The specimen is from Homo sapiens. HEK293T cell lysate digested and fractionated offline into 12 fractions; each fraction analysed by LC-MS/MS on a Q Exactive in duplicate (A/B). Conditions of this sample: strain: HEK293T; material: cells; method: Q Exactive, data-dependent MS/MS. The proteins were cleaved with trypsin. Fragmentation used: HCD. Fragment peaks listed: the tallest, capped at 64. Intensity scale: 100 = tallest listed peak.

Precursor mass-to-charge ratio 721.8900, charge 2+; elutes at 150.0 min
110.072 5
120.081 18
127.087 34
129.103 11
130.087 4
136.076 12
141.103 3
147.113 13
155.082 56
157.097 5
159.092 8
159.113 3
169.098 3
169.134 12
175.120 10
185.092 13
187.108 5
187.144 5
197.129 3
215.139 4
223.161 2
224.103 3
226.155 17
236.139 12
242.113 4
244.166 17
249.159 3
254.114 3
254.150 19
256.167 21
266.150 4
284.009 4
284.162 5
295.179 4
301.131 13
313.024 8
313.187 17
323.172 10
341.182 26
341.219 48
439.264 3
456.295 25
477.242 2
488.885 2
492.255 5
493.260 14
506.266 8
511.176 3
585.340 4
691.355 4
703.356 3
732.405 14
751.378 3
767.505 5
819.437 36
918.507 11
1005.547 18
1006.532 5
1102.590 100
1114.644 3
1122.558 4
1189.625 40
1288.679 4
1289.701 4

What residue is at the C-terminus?
R (arginine).

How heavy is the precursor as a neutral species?
In daltons, 1441.765, from (m/z − 1.00728) × 2.

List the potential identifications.
GPVSPSVSFQ[Deamidated]PLAR - very strong, 99%

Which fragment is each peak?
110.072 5 ?
120.081 18 imm(F)
127.087 34 a2
129.103 11 ?
130.087 4 ?
136.076 12 ?
141.103 3 ?
147.113 13 ?
155.082 56 b2
157.097 5 internal SP-CO
159.092 8 ?
159.113 3 internal VS-CO
169.098 3 internal VS-H2O
169.134 12 internal PV-CO
175.120 10 y1
185.092 13 internal SP
187.108 5 internal VS
187.144 5 ?
197.129 3 internal PV
215.139 4 ?
223.161 2 ?
224.103 3 ?
226.155 17 a3
236.139 12 b3-H2O
242.113 4 ?
244.166 17 ?
249.159 3 ?
254.114 3 ?
254.150 19 b3
256.167 21 ?
266.150 4 internal PVS-H2O
284.009 4 ?
284.162 5 internal PVS
295.179 4 ?
301.131 13 ?
313.024 8 ?
313.187 17 a4
323.172 10 b4-H2O
341.182 26 b4
341.219 48 ?
439.264 3 y4-NH3
456.295 25 y4
477.242 2 ?
488.885 2 ?
492.255 5 ?
493.260 14 ?
506.266 8 ?
511.176 3 ?
585.340 4 y5
691.355 4 ?
703.356 3 ?
732.405 14 y6
751.378 3 ?
767.505 5 ?
819.437 36 y7
918.507 11 y8
1005.547 18 y9
1006.532 5 ?
1102.590 100 y10
1114.644 3 ?
1122.558 4 ?
1189.625 40 y11
1288.679 4 ?
1289.701 4 ?

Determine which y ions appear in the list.
y1, y4, y5, y6, y7, y8, y9, y10 and y11.

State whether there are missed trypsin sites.
No, none.

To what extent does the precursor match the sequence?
+6.2 ppm, based on a calculated m/z of 721.8855.

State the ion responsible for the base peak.
The peak at m/z 1102.590 is y10: the last 10 residues (PSVSFQPLAR), charge 1+.